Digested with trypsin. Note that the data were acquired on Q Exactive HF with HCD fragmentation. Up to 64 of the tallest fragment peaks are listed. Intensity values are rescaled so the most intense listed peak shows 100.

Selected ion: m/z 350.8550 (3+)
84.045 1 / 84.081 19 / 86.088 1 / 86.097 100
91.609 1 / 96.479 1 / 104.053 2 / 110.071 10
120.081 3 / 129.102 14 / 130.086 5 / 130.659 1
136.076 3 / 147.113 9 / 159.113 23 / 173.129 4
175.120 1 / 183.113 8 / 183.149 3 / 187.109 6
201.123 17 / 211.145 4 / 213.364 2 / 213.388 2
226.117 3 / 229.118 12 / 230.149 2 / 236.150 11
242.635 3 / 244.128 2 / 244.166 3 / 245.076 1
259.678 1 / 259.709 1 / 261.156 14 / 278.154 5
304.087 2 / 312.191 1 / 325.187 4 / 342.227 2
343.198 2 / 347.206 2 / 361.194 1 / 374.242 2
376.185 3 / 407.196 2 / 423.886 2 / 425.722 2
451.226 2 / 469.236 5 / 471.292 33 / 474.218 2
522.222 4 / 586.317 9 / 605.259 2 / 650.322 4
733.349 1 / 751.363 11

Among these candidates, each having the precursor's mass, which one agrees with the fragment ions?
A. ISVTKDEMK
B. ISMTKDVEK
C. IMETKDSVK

(A)

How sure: very strong, 99%
Peak identities: Imm-E-18 (84.05) | Imm-K-17 (84.08) | Imm-L/I (86.10) | Imm-M (104.05) | y1-18 (129.10) | y1-17 (130.09) | y1 (147.11) | int SV-28 (159.11) | a2 (173.13) | b2-18 (183.11) | int SV (187.11) | b2 (201.12) | int TK (230.15) | int KD (244.13) | int DE (245.08) | y2 (278.15) | y6^2+ (376.19) | y3 (407.20) | y7^2+ (425.72) | y8^2+ (469.24) | int TKDE (474.22) | y4 (522.22) | y5 (650.32) | y6-18 (733.35) | y6 (751.36)